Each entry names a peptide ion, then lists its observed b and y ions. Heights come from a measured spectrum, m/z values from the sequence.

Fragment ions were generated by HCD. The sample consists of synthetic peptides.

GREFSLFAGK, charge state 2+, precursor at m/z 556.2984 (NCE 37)
147.113	454 <y(1)>
204.134	923 <y(2)>
214.130	73 <b(2)>
275.171	556 <y(3)>
289.140	9 <b(5)(2+)>
343.172	67 <b(3)>
345.682	14 <b(6)(2+)>
419.216	17 <b(7)(2+)>
422.240	146 <y(4)>
490.241	40 <b(4)>
535.324	17 <y(5)>
577.273	300 <b(5)>
622.356	44 <y(6)>
690.357	999 <b(6)>
769.424	33 <y(7)>
837.425	783 <b(7)>
898.467	20 <y(8)>
908.462	324 <b(8)>
965.484	268 <b(9)>

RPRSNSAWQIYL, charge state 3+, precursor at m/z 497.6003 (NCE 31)
132.102	90 <y(1)>
295.165	132 <y(2)>
385.207	51 <b(7)(2+)>
478.246	119 <b(8)(2+)>
542.276	999 <b(9)(2+)>
598.818	333 <b(10)(2+)>
680.349	66 <b(11)(2+)>
955.486	22 <b(8)>
1083.544	38 <b(9)>

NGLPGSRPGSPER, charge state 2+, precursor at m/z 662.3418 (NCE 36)
172.072	999 <b(2)>
175.119	924 <y(1)>
285.156	504 <b(3)>
401.214	122 <y(3)>
520.268	419 <y(10)(2+)>
576.810	60 <y(11)(2+)>
605.320	61 <y(12)(2+)>
642.321	647 <y(6)>
682.363	170 <b(7)>
1039.528	173 <y(10)>
1149.565	341 <b(12)>

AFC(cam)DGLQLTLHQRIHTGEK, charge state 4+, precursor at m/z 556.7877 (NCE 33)
147.113	546 <y(1)>
219.113	367 <b(2)>
333.177	185 <y(3)>
434.225	397 <y(4)>
484.767	114 <y(8)(2+)>
553.297	566 <y(9)(2+)>
571.283	272 <y(5)>
609.839	343 <y(10)(2+)>
616.003	145 <y(16)(3+)>
660.363	848 <y(11)(2+)>
669.346	394 <y(17)(3+)>
684.367	77 <y(6)>
716.905	999 <y(12)(2+)>
780.934	851 <y(13)(2+)>
837.476	165 <y(14)(2+)>
840.469	72 <y(7)>
865.987	562 <y(15)(2+)>
923.500	378 <y(16)(2+)>
968.527	81 <y(8)>
1105.586	104 <y(9)>

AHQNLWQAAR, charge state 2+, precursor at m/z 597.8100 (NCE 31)
175.119	283 <y(1)>
209.103	999 <b(2)>
246.156	48 <y(2)>
317.193	38 <y(3)>
337.162	246 <b(3)>
445.252	125 <y(4)>
562.291	446 <y(9)(2+)>
564.289	52 <b(5)>
631.331	294 <y(5)>
744.415	163 <y(6)>
858.458	588 <y(7)>
949.464	58 <b(8)>
986.517	871 <y(8)>

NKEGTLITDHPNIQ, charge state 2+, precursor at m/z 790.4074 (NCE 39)
147.076	432 <y(1)>
243.145	999 <b(2)>
260.160	172 <y(2)>
372.188	747 <b(3)>
429.209	76 <b(4)>
471.256	643 <y(4)>
530.257	81 <b(5)>
608.315	372 <y(5)>
643.341	124 <b(6)>
723.342	98 <y(6)>
824.390	263 <y(7)>
937.474	173 <y(8)>
972.500	136 <b(9)>
1050.558	184 <y(9)>
1109.559	140 <b(10)>
1208.627	247 <y(11)>
1320.654	99 <b(12)>

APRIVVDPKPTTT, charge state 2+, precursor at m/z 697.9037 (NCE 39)
120.066	18 <y(1)>
169.097	16 <b(2)>
221.113	125 <y(2)>
318.713	1 <b(6)(2+)>
322.161	38 <y(3)>
325.198	100 <b(3)>
376.227	8 <b(7)(2+)>
419.214	275 <y(4)>
438.282	31 <b(4)>
537.351	69 <b(5)>
547.309	19 <y(5)>
636.419	63 <b(6)>
638.375	3 <b(12)(2+)>
644.361	49 <y(6)>
751.446	999 <b(7)>
848.499	12 <b(8)>
976.594	63 <b(9)>

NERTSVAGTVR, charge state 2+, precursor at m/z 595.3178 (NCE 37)
175.119	999 <y(1)>
244.093	216 <b(2)>
274.187	83 <y(2)>
344.175	10 <b(6)(2+)>
375.235	42 <y(3)>
379.693	26 <b(7)(2+)>
400.194	194 <b(3)>
432.257	256 <y(4)>
458.728	11 <b(9)(2+)>
473.775	675 <y(9)(2+)>
501.242	34 <b(4)>
503.294	529 <y(5)>
538.296	69 <y(10)(2+)>
588.274	75 <b(5)>
602.362	247 <y(6)>
687.342	208 <b(6)>
689.394	516 <y(7)>
758.379	194 <b(7)>
790.442	782 <y(8)>
815.401	246 <b(8)>
916.448	379 <b(9)>
1015.517	160 <b(10)>

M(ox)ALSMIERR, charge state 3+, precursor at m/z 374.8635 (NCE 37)
166.114	402 <y(2)(2+)>
175.119	999 <y(1)>
219.080	66 <b(2)>
230.635	32 <y(3)(2+)>
287.177	141 <y(4)(2+)>
331.220	232 <y(2)>
332.164	14 <b(3)>
352.697	58 <y(5)(2+)>
396.213	207 <y(6)(2+)>
452.755	57 <y(7)(2+)>
460.263	87 <y(3)>
488.274	43 <y(8)(2+)>
573.347	60 <y(4)>

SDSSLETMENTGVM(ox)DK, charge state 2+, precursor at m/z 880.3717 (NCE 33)
147.113	249 <y(1)>
203.066	538 <b(2)>
262.140	204 <y(2)>
290.098	233 <b(3)>
377.130	148 <b(4)>
409.175	666 <y(3)>
490.214	151 <b(5)>
508.244	118 <y(4)>
565.265	458 <y(5)>
619.257	89 <b(6)>
666.313	352 <y(6)>
720.305	71 <b(7)>
780.356	405 <y(7)>
909.398	539 <y(8)>
1040.439	503 <y(9)>
1141.486	999 <y(10)>
1252.500	223 <b(12)>
1270.529	639 <y(11)>
1383.613	129 <y(12)>
1470.645	62 <y(13)>

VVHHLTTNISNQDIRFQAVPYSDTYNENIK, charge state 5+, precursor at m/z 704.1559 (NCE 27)
147.113	313 <y(1)>
199.144	112 <b(2)>
260.197	72 <y(2)>
336.203	117 <b(3)>
374.240	109 <y(3)>
390.698	130 <y(6)(2+)>
394.724	48 <b(7)(2+)>
441.222	66 <y(7)(2+)>
451.746	616 <b(8)(2+)>
473.262	142 <b(4)>
487.248	102 <b(13)(3+)>
503.282	242 <y(4)>
508.288	590 <b(9)(2+)>
551.804	390 <b(10)(2+)>
586.346	173 <b(5)>
608.825	183 <b(11)(2+)>
617.325	999 <y(5)>
623.783	64 <y(10)(2+)>
625.999	122 <b(16)(3+)>
668.685	649 <b(17)(3+)>
672.309	977 <y(11)(2+)>
686.681	274 <y(17)(3+)>
692.364	874 <b(18)(3+)>
730.368	176 <b(13)(2+)>
780.389	749 <y(6)>
786.910	110 <b(14)(2+)>
872.429	188 <y(22)(3+)>
879.445	458 <b(23)(3+)>
881.436	431 <y(7)>
902.484	302 <b(8)>
938.495	116 <b(16)(2+)>
996.463	340 <y(8)>
1002.524	249 <b(17)(2+)>
1015.568	153 <b(9)>
1029.518	109 <y(17)(2+)>
1038.043	975 <b(18)(2+)>
1083.495	575 <y(9)>
1087.577	704 <b(19)(2+)>
1246.559	132 <y(10)>
1343.611	288 <y(11)>

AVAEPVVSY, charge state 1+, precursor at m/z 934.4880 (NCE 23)
171.113	13 <b(2)>
182.081	2 <y(1)>
242.150	28 <b(3)>
269.113	4 <y(2)>
368.182	39 <y(3)>
371.193	151 <b(4)>
467.250	3 <y(4)>
468.245	51 <b(5)>
564.303	999 <y(5)>
567.314	437 <b(6)>
666.382	648 <b(7)>
693.345	86 <y(6)>
753.414	218 <b(8)>
764.383	54 <y(7)>
863.451	1 <y(8)>